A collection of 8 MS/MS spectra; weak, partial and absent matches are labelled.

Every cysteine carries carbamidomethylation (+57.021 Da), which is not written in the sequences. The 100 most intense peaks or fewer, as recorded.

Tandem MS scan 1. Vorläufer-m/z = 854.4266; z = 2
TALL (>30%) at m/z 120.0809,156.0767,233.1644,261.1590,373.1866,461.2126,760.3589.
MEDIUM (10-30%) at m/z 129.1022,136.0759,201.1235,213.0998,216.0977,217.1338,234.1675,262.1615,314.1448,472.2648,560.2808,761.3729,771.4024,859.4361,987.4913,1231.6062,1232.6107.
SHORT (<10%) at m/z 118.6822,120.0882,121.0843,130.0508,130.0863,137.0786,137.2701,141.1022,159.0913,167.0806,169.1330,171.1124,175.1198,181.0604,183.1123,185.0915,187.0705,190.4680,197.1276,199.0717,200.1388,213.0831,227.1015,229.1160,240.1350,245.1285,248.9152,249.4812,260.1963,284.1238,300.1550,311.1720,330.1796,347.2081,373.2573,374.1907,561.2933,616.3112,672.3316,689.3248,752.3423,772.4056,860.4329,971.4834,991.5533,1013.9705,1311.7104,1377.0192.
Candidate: FLSQPFQVAEVFTGH picked at isotope +1
Assignment confidence: 0.70
Next best: FLSQ(deam)PFQVAEVFTGH, probability 0.15
Either deamidation, or the instrument picked a heavier isotope.
Protein's organism: Homo sapiens
Peak annotations, taking the likeliest candidate:
ion	m/z
y1+	156.0767
y2+	213.0998
y3+	314.1448
y4+	461.2126
y5+	560.2808
y6+	689.3248
y7+	760.3589
y8+	859.4361
y9+	987.4913
y11+	1231.6062
y11++	616.3112
b2+	261.1590
b3-H2O+	330.1796
a2+	233.1644
internal-VA	171.1124
internal-LS-H2O	183.1123
internal-LS	201.1235
internal-SQ	216.0977
internal-PF-CO	217.1338
internal-EV	229.1160
internal-PF	245.1285
internal-VAE	300.1550
internal-QPF	373.1866
internal-PFQVAE	672.3316
immonium F	120.0809
immonium F isotope	121.0843
a2+ isotope	234.1675
b2+ isotope	262.1615
internal-QPF isotope	374.1907
y8+ isotope	860.4329
y11+ isotope	1232.6107

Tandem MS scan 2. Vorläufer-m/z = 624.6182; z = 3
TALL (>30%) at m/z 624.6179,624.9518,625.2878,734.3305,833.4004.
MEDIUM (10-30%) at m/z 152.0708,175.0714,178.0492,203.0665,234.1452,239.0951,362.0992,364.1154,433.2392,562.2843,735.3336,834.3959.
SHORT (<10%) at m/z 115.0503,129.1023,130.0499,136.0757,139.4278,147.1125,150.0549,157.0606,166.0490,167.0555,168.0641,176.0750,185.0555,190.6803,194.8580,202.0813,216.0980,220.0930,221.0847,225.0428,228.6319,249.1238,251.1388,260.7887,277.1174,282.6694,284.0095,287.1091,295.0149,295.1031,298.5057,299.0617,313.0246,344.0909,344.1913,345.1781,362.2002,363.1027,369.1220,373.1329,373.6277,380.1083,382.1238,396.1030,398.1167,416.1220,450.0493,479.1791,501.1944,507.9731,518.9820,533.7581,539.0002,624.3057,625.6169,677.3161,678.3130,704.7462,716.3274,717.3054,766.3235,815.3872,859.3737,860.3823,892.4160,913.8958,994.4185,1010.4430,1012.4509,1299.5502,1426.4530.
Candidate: VGMGQKDCYVGDEAQSK
Assignment confidence: 0.90
Protein's organism: Homo sapiens
Peak annotations:
ion	m/z
y1+	147.1125
y2+	234.1452
y3+	362.2002
y4+	433.2392
y5+	562.2843
y6+	677.3161
y7+	734.3305
y8+	833.4004
b7+	716.3274
y3-H2O+	344.1913
y3-NH3+	345.1781
y7-NH3+	717.3054
y8-H2O+	815.3872
a2+	129.1023
internal-GDEA	373.1329
immonium Y	136.0757
y6+ isotope	678.3130
y7+ isotope	735.3336

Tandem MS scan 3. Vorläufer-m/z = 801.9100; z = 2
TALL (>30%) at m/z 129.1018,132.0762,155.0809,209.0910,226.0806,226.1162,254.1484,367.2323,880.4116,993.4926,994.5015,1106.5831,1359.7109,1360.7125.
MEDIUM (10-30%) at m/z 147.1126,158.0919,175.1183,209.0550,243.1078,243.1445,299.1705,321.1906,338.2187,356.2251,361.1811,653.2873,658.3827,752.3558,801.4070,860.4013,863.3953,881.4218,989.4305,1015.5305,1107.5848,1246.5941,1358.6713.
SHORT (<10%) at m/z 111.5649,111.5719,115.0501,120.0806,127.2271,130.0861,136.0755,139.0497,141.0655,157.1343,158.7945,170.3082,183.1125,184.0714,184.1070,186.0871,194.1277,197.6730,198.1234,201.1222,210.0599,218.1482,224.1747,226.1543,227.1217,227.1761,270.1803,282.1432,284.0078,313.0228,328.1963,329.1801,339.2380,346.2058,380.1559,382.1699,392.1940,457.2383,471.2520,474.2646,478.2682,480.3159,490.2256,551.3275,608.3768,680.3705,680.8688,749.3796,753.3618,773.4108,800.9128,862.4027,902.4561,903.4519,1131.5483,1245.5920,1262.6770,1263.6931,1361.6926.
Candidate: NQPGVLIQVYEGER picked at isotope +1
Assignment confidence: 0.90
Peak annotations:
ion	m/z
y1+	175.1183
y3+	361.1811
y4+	490.2256
y5+	653.2873
y6+	752.3558
y7+	880.4116
y8+	993.4926
y9+	1106.5831
y11+	1262.6770
y12+	1359.7109
y12++	680.3705
b2+	243.1078
y1-NH3+	158.0919
y7-H2O+	862.4027
y7-NH3+	863.3953
b2-NH3+	226.0806
b4-NH3+	380.1559
internal-PGV	254.1484
internal-GVL	270.1803
internal-PGVL	367.2323
internal-PGVLI	480.3159
internal-PGVLIQ	608.3768
immonium Y	136.0755
y12++ isotope	680.8688
y6+ isotope	753.3618
y7+ isotope	881.4218
y8+ isotope	994.5015
y9+ isotope	1107.5848
y12+ isotope	1360.7125

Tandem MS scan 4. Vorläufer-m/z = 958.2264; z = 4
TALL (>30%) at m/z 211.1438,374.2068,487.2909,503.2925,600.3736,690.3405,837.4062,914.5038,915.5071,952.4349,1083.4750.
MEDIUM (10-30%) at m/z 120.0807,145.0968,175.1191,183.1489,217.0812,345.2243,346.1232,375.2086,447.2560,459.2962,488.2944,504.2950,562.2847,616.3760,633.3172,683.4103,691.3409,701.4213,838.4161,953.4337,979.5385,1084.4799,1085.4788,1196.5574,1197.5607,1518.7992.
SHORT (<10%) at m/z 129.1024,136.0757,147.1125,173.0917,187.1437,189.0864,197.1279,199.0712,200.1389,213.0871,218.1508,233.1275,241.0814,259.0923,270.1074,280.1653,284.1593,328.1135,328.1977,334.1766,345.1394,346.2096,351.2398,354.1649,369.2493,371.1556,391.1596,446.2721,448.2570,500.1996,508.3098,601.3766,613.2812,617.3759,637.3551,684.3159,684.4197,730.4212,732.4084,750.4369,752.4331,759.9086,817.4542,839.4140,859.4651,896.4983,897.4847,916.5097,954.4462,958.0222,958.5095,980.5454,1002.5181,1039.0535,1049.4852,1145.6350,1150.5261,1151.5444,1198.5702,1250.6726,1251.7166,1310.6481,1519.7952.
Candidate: VNQGKGQDSPLHAVARTASEELACLLMDFGADTQAK picked at isotope +1
Assignment confidence: 0.80
Next best: VN(deam)QGKGQDSPLHAVARTASEELACLLMDFGADTQAK, probability 0.05; other, probability 0.15
Either deamidation, or the instrument picked a heavier isotope.
Protein's organism: Homo sapiens
Peak annotations, taking the likeliest candidate:
ion	m/z
y1+	147.1125
y2+	218.1508
y3+	346.2096
y4+	447.2560
y5+	562.2847
y6+	633.3172
y7+	690.3405
y8+	837.4062
y9+	952.4349
y10+	1083.4750
y11+	1196.5574
y1-H2O+	129.1024
y2-H2O+	200.1389
y3-H2O+	328.1977
internal-SEE-H2O	328.1135
internal-DTQ	345.1394
internal-SEE	346.1232
internal-DFGA	391.1596
immonium F	120.0807
y4+ isotope	448.2570
y7+ isotope	691.3409
y8+ isotope	838.4161
y8+ 2nd isotope	839.4140
y9+ isotope	953.4337
y10+ isotope	1084.4799
y10+ 2nd isotope	1085.4788
y11+ isotope	1197.5607
y11+ 2nd isotope	1198.5702

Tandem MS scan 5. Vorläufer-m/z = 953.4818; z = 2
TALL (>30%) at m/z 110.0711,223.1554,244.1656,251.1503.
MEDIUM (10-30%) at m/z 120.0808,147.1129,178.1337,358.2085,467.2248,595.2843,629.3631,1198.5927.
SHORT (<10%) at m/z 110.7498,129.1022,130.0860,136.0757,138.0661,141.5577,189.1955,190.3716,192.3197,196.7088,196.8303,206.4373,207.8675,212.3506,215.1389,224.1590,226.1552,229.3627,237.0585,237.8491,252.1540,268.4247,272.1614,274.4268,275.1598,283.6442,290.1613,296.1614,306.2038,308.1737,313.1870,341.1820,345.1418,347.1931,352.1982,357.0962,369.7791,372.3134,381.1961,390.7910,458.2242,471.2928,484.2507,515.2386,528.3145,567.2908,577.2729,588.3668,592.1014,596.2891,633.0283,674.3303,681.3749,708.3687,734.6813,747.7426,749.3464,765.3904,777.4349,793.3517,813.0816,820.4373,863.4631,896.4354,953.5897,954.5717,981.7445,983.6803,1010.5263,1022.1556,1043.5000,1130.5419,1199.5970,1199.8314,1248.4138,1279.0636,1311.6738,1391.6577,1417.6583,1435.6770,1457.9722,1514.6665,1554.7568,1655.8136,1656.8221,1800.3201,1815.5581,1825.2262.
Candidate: HITDQIGMFSFTGLNPK
Assignment confidence: 0.99
Protein's organism: Homo sapiens
Peak annotations:
ion	m/z
y1+	147.1129
y2+	244.1656
y3+	358.2085
y4+	471.2928
y5+	528.3145
y6+	629.3631
y8+	863.4631
y9+	1010.5263
y11+	1198.5927
y12+	1311.6738
y14+	1554.7568
y15+	1655.8136
b2+	251.1503
b3+	352.1982
b4+	467.2248
b5+	595.2843
b6+	708.3687
b7+	765.3904
b8+	896.4354
b9+	1043.5000
b13+	1435.6770
y1-H2O+	129.1022
y1-NH3+	130.0860
y2-H2O+	226.1552
y3-NH3+	341.1820
b5-H2O+	577.2729
b13-H2O+	1417.6583
a2+	223.1554
a5+	567.2908
internal-IT	215.1389
internal-TGL	272.1614
internal-TDQ	345.1418
internal-ITDQ	458.2242
immonium H	110.0711
immonium F	120.0808
a2+ isotope	224.1590
b2+ isotope	252.1540
b5+ isotope	596.2891
y11+ isotope	1199.5970
y15+ isotope	1656.8221

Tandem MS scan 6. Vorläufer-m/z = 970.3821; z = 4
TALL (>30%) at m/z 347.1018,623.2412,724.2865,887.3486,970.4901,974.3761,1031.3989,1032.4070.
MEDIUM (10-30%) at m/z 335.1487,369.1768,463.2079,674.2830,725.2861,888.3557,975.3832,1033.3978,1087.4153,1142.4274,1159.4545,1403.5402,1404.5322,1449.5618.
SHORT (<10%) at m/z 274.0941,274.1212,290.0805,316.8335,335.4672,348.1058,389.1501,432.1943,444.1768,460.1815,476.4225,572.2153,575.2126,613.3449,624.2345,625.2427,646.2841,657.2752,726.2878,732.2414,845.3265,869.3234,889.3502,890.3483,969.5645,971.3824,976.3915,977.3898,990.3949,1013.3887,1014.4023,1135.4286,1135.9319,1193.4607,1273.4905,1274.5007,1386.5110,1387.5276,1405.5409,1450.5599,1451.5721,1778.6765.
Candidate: (ac)-RGECIDVDECEKNPCAGGECINNQGSYTCQCR
Assignment confidence: 0.90
Protein's organism: Homo sapiens
Peak annotations:
ion	m/z
y2+	335.1487
y3+	463.2079
y4+	623.2412
y5+	724.2865
y6+	887.3486
y6++	444.1768
y7+	974.3761
y8+	1031.3989
y9+	1159.4545
y10+	1273.4905
y11+	1387.5276
y6-H2O+	869.3234
y8-H2O+	1013.3887
y9-NH3+	1142.4274
internal-CI	274.1212
internal-EC	290.0805
internal-GEC	347.1018
internal-CID	389.1501
internal-GECI	460.1815
internal-PCAGGE	572.2153
internal-GEC isotope	348.1058
y5+ isotope	725.2861
y5+ 2nd isotope	726.2878
y6+ isotope	888.3557
y7+ isotope	975.3832
y7+ 2nd isotope	976.3915
y8+ isotope	1032.4070
y10+ isotope	1274.5007

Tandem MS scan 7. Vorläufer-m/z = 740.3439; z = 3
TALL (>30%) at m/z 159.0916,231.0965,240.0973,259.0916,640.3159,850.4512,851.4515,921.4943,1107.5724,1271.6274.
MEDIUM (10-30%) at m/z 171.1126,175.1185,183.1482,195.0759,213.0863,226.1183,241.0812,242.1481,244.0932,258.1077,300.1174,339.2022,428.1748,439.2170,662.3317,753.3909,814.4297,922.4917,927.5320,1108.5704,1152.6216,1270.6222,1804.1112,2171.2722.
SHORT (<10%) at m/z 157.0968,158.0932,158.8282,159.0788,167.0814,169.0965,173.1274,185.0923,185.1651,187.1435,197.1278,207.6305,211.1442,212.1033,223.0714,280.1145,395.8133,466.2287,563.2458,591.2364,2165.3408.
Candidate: EEVPSDQYYWAPLAQHER picked at isotope +1
Assignment confidence: 0.90
Protein's organism: Homo sapiens
Peak annotations:
ion	m/z
y1+	175.1185
y5+	640.3159
y6+	753.3909
y7+	850.4512
y8+	921.4943
y9+	1107.5724
y10+	1270.6222
b2+	259.0916
y1-NH3+	158.0932
b2-H2O+	241.0812
a2+	231.0965
internal-PS-CO	157.0968
internal-PS-H2O	167.0814
internal-AP	169.0965
internal-PL-CO	183.1482
internal-PS	185.0923
internal-VP	197.1278
internal-PL	211.1442
internal-DQ	244.0932
internal-PSD	300.1174
internal-PSDQ	428.1748
internal-PSDQY	591.2364
immonium W	159.0916
y7+ isotope	851.4515
y8+ isotope	922.4917
y9+ isotope	1108.5704
y10+ isotope	1271.6274

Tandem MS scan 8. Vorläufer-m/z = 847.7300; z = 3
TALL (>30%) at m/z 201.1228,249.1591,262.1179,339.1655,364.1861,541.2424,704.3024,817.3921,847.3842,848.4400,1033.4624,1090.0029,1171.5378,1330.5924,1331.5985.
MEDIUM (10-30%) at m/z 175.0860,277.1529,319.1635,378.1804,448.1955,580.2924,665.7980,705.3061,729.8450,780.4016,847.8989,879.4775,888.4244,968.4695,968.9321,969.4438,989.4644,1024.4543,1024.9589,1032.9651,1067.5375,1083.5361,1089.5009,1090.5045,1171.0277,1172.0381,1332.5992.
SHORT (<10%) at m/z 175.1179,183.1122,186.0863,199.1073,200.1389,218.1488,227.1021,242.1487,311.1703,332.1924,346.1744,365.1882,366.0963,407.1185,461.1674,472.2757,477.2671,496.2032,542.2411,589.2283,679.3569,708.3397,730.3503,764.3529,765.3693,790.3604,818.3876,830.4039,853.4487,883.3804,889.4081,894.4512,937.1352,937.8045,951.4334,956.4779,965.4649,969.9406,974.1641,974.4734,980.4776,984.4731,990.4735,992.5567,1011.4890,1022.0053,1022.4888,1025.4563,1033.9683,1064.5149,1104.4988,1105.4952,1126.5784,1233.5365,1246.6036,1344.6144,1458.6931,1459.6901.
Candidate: SLYLQMN(deam)SLRTEDTALYYCAK
Assignment confidence: 0.85
Next best: other, probability 0.15
Protein's organism: Homo sapiens
Peak annotations:
ion	m/z
y2+	218.1488
y3+	378.1804
y4+	541.2424
y5+	704.3024
y6+	817.3921
y7+	888.4244
y8+	989.4644
y9+	1104.4988
y10+	1233.5365
y16++	968.9321
y17++	1032.9651
y18++	1089.5009
y19++	1171.0277
b2+	201.1228
b3+	364.1861
b4+	477.2671
y2-H2O+	200.1389
y17-NH3++	1024.4543
b2-H2O+	183.1122
b3-H2O+	346.1744
b3+ isotope	365.1882
y4+ isotope	542.2411
y5+ isotope	705.3061
y8+ isotope	990.4735
y17-NH3++ isotope	1024.9589
y17-NH3++ 2nd isotope	1025.4563
y17++ isotope	1033.4624
y17++ 2nd isotope	1033.9683
y18++ isotope	1090.0029
y18++ 2nd isotope	1090.5045
y9+ isotope	1105.4952
y19++ isotope	1171.5378
y19++ 2nd isotope	1172.0381

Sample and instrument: organism=Homo sapiens. Precursors were fragmented using HCD.